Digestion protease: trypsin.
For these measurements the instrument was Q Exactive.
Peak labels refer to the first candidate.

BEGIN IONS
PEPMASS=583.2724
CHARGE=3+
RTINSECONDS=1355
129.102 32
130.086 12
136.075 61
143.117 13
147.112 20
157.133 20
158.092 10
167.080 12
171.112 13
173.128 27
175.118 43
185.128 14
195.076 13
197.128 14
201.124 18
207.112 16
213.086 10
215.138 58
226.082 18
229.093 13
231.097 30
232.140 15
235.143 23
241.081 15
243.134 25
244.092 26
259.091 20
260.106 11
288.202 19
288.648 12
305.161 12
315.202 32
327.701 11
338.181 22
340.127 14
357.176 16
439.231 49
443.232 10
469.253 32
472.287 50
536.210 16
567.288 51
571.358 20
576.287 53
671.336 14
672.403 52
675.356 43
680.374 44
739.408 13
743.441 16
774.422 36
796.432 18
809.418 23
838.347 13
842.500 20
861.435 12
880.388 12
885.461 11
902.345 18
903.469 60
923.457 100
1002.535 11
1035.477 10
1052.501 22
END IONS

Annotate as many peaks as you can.
175.118 → y1 +R
338.181 → y2 +Y
439.231 → y3 +T
576.287 → y4 +H
288.648 → y4^2
675.356 → y5 +V
774.422 → y6 +V
903.469 → y7 +E
1002.535 → y8 +V
259.091 → b2 +EE
158.092 → y1-NH3
885.461 → y7-H2O
443.232 → y7-H2O^2
671.336 → y11-NH3^2
241.081 → b2-H2O
231.097 → a2
136.075 → imm Y

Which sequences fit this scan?
1. EEMQNNVEVVHTYR (confidence 99%)

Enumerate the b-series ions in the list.
b2.